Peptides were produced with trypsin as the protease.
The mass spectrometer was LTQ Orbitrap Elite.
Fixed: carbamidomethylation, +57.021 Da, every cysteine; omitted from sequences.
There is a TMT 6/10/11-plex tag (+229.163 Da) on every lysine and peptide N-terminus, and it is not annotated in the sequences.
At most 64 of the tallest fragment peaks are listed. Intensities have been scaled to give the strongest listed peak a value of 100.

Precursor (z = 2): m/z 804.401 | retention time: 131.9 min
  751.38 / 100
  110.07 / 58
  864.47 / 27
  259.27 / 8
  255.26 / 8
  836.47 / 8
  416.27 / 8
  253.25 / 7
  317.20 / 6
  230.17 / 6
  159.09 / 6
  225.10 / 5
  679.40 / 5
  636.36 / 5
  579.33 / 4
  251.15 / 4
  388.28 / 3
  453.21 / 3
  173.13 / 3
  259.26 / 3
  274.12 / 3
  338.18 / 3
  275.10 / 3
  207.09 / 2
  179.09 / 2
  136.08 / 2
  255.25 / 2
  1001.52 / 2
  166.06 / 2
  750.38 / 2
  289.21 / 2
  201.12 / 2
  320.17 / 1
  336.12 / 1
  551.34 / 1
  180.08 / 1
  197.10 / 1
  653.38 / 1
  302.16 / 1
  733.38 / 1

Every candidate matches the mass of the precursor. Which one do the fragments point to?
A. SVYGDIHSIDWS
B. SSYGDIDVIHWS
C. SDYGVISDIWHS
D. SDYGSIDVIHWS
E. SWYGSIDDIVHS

Answer: A (SVYGDIHSIDWS). Matched b and y ions: 7 for A, 1 for B, 3 for C, 1 for D and 1 for E.

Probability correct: 99%
Annotated peaks:
mz,ion
751.38,b5
110.07,immonium H
864.47,b6
836.47,a6
416.27,b2
317.20,b1
230.17,cleaved tag
159.09,immonium W
225.10,int. HS
636.36,b4
579.33,b3
251.15,int. IH
388.28,a2
453.21,int. DIHS
173.13,int. SI-CO
274.12,y2-H2O
338.18,int. IHS
207.09,int. HS-H2O
136.08,immonium Y
1001.52,b7
289.21,a1
201.12,int. SI
320.17,int. IHS-H2O
336.12,int. YGD
551.34,a3
197.10,int. HS-CO
733.38,b5-H2O